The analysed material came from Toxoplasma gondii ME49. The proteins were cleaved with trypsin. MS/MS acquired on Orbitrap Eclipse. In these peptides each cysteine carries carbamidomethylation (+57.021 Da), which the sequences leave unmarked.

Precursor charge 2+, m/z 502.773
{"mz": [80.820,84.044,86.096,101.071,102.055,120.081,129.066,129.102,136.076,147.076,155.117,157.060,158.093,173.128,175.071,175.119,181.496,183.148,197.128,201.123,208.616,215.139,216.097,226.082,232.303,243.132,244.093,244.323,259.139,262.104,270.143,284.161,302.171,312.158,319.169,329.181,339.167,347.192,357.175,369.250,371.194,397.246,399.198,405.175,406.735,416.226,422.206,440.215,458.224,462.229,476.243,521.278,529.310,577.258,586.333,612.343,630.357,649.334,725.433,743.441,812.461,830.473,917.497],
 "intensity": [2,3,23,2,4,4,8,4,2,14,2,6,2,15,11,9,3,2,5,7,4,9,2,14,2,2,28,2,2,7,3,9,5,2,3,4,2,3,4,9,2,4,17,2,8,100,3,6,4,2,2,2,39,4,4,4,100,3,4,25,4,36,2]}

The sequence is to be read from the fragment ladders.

The precursor ion (m/z 502.773, charge 2+) has a neutral mass of 1003.531 Da.

y series, C-terminal residue first, counted from water plus a proton (19.018):
y1 175.119: +156.101 = R
y3 319.169: +144.050 = possibly G + S (order not shown)
y4 416.226: +97.057 = P
y5 529.310: +113.084 = L/I
y6 630.357: +101.047 = T
y7 743.441: +113.084 = L/I
y8 830.473: +87.032 = S
y9 917.497: +87.024 = S
What remains between the final y ion and the whole peptide (MH+)? 87.04 = S

b ladder from the N-terminus, baseline proton = 1.007:
b2 175.071: +174.064 = a mass that would fit S + S
b3 262.104: +87.033 = S

Partial sequence: SSSLTLP[gap 144.050]R. Any L could be I.

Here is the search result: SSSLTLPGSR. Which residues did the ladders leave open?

GS weighs 144.053, for the gap of 144.050.
The peptide's calculated mass is 1003.530 Da.

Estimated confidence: high, 99%
Explained peaks: y1 at 175.119, y3 at 319.169, y4 at 416.226, y5 at 529.310, y6 at 630.357, y7 at 743.441, y8 at 830.473, y9 at 917.497, b2 at 175.071, b3 at 262.104, y1-NH3 at 158.093, y4-NH3 at 399.198, y6-H2O at 612.343, y7-H2O at 725.433, y8-H2O at 812.461, y8-H2O 2+ at 406.735, b2-H2O at 157.060, b3-H2O at 244.093, b4-H2O at 357.175, b5-H2O at 458.224, a2 at 147.076, internal SL-CO at 173.128, internal LT-H2O at 197.128, internal SL at 201.123, internal LT at 215.139, internal SLT-H2O at 284.161, internal SLT at 302.171, imm L/I at 86.096